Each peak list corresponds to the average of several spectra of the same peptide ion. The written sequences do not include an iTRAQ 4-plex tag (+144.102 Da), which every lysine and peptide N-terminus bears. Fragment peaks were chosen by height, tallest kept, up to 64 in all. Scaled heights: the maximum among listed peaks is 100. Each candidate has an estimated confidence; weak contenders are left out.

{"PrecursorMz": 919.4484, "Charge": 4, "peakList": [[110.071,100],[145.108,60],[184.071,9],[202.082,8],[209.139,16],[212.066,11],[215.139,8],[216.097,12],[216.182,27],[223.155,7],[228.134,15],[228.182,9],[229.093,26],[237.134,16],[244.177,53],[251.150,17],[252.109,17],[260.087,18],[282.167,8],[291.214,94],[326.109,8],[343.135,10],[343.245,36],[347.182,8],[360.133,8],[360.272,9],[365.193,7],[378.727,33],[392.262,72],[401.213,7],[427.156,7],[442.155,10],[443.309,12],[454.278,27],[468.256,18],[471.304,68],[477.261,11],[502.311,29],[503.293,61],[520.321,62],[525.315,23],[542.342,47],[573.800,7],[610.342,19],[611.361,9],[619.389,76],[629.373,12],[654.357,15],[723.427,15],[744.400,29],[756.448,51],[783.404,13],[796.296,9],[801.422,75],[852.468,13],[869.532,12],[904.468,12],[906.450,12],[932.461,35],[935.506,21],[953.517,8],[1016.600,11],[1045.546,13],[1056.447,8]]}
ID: VVQASDGMITNNNMMIHNNNNSDFLHVQTK
How sure: secure
PTMs: only the fixed ones | Formula: C148[13C]6H248N46[15N]2O50S3 | Explained intensity: 86% | Residues whose order the peaks leave open: T10-I16, H17-D23
Peak assignments:
- 110.071: H immonium
- 291.214: y1
- 619.389: y4
- 801.422: b7
- 392.262: y2
- 471.304: b3
- 520.321: y3
- 503.293: y3-NH3
- 145.108: whole tag
- 244.177: b1
- 756.448: y5
- 542.342: b4
- 343.245: b2
- 932.461: b8
- 378.727: y5 2+
- 502.311: y3-H2O
- 744.400: b6
- 216.182: a1
- 454.278: b3-NH3
- 229.093: int(NN)
- 525.315: b4-NH3
- 260.087: int(SDG)
- 251.150: int(IH)
- 252.109: int(HN)
- 209.139: int(HV-CO)
- 237.134: int(HV)
- 228.134: int(VQ)
- 783.404: b7-H2O
- 1045.546: b9
- 906.450: y14 2+
- 629.373: b5
- 904.468: a8
- 443.309: a3
- 869.532: y6
- 216.097: int(TN)
- 1016.600: y7
- 343.135: int(NNN)
- 184.071: int(NS-H2O)
- 611.361: b5-H2O
- 215.139: int(IT)
- 202.082: int(NS)
- 360.133: int(NNM)
- 365.193: int(IHN)
- 223.155: int(IH-CO)

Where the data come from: The sample was taken from Plasmodium falciparum. MS2 fragmentation method: HCD.